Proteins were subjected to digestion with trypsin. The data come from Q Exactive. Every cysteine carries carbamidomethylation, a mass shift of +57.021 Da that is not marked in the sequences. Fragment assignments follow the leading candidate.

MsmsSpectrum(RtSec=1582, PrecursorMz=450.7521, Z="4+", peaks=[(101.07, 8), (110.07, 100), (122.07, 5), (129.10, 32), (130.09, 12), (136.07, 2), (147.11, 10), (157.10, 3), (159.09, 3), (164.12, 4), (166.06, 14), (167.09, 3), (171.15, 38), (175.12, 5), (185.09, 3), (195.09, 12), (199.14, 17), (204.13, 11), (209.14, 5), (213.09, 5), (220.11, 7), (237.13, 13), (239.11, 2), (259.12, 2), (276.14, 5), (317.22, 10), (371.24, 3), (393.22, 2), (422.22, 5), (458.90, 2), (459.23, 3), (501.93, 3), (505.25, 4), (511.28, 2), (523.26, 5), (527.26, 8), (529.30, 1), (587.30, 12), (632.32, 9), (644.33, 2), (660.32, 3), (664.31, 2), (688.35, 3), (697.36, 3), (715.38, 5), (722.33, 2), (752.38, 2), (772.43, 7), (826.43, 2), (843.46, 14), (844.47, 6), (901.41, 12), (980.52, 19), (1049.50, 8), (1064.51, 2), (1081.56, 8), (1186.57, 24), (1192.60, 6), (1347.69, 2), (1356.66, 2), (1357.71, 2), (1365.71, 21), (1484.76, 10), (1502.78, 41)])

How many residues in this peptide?
Its length is 17 residues.

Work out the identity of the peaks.
y1 +K: 147.11
y2 +G: 204.13
y3 +L: 317.22
y5 +PD: 529.30
y7 +SR: 772.43
y8 +A: 843.46
y9 +H: 980.52
y10 +T: 1081.56
y13 +GVQ: 1365.71
y14 +H: 1502.78
b2 +VV: 199.14
y1-18: 129.10
y1-17: 130.09
y5-18: 511.28
y8-17: 826.43
y11-17: 1192.60
y13-18: 1347.69
y14-18: 1484.76
a2: 171.15
internal GV: 157.10
internal HG-28: 167.09
internal PD-28: 185.09
internal HG: 195.09
internal VH-28: 209.14
internal PD: 213.09
internal VH: 237.13
internal TH: 239.11
internal VVHG: 393.22
imm(Q): 101.07
imm(H): 110.07

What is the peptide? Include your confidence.
1) VVVHGVQTHASRPDLGK, probability 0.99